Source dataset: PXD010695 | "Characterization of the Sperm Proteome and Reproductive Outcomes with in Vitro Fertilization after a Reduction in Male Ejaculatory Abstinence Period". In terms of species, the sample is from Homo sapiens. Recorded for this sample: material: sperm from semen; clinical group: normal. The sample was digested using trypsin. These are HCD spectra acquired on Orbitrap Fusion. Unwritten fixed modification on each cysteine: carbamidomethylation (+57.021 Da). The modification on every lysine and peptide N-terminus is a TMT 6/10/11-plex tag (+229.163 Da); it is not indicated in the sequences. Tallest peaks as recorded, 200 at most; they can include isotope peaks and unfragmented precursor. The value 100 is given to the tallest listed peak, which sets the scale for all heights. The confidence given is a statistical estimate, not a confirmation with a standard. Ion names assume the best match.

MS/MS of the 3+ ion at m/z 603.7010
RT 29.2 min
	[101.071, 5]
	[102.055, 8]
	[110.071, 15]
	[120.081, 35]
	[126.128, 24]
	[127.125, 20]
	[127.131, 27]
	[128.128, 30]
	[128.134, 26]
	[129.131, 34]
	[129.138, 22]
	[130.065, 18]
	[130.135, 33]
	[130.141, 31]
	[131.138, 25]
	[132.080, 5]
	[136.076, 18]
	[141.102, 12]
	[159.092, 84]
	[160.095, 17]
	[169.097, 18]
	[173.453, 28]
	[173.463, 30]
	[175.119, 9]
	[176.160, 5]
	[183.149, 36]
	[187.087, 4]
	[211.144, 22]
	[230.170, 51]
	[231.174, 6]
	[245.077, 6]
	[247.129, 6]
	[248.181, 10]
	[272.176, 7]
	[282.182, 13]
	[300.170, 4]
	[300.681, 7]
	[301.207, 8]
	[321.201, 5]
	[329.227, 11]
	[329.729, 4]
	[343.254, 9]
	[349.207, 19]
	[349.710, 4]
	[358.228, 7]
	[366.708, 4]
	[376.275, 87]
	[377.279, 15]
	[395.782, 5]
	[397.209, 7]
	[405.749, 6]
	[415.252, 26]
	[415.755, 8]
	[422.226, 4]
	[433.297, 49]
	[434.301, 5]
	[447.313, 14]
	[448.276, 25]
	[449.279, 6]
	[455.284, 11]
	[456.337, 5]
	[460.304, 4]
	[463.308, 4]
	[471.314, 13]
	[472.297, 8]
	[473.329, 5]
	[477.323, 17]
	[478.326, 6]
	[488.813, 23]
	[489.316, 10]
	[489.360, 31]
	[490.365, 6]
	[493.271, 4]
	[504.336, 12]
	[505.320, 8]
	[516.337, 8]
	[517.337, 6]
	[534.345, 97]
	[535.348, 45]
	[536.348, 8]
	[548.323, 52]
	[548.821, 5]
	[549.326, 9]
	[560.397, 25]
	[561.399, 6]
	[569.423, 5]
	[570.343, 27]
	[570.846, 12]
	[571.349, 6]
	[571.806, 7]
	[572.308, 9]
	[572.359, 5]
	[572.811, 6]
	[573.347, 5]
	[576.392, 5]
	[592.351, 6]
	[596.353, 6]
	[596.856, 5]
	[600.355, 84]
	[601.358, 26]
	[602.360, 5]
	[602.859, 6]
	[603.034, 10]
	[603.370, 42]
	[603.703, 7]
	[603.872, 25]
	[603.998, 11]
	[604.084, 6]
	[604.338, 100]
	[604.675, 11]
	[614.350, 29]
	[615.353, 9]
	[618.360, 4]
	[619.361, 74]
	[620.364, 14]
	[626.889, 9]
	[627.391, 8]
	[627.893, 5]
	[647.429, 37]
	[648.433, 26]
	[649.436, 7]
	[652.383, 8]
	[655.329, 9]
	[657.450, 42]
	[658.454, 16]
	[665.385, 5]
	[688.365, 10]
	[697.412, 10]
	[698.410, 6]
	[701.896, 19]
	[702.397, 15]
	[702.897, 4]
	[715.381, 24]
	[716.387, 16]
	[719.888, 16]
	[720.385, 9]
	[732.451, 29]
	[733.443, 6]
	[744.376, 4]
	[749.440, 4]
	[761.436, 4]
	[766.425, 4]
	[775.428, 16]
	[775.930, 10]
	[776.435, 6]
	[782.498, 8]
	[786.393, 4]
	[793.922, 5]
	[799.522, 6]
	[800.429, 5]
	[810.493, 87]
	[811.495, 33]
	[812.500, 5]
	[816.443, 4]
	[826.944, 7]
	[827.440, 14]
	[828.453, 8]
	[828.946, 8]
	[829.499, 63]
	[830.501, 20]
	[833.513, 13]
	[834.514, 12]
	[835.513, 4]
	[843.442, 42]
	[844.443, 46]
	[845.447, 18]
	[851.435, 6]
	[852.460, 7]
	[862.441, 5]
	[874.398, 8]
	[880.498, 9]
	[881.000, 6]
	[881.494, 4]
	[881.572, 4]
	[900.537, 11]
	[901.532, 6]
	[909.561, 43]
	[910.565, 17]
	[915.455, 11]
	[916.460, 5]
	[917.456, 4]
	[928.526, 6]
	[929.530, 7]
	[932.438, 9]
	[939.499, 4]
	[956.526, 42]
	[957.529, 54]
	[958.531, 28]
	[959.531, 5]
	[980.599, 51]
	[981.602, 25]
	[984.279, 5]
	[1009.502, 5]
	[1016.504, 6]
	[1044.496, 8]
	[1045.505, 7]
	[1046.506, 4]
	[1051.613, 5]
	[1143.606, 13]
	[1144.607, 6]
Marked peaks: 376.275 is y1 +K | 433.297 is y2 +G | 548.323 is y3 +D | 619.361 is y4 +A | 732.451 is y5 +L | 829.499 is y6 +P | 415.252 is y6^2 | 900.537 is y7 +A | 358.228 is b1 +Q | 471.314 is b2 +L | 600.355 is b3 +E | 697.412 is b4 +P | 810.493 is b5 +L | 909.561 is b6 +V | 980.599 is b7 +A | 572.359 is a3 | 782.498 is a5 | 881.572 is a6 | 603.703 is prec^3 | 282.182 is int APL | 397.209 is int PLAD | 101.071 is imm Q | 102.055 is imm E | 230.170 is cleaved tag | 126.128 is reporter | 127.125 is reporter | 127.131 is reporter | 128.128 is reporter | 128.134 is reporter | 129.131 is reporter | 129.138 is reporter | 130.135 is reporter | 130.141 is reporter | 131.138 is reporter | 231.174 is cleaved tag M+1 | 377.279 is y1 M+1 | 415.755 is y6^2 M+1 | 434.301 is y2 M+1 | 549.326 is y3 M+1 | 601.358 is b3 M+1 | 602.360 is b3 M+2 | 620.364 is y4 M+1 | 698.410 is b4 M+1 | 811.495 is b5 M+1 | 812.500 is b5 M+2 | 830.501 is y6 M+1 | 910.565 is b6 M+1 | 981.602 is b7 M+1
ID: QLEPLVAPLADGK (prob. 0.99)
Mods: only the fixed ones
Matched intensity: 38%
Protein: Vam6/Vps39-like protein (VPS39, Q96JC1)
Position in protein: 205-217
Taxon: Homo sapiens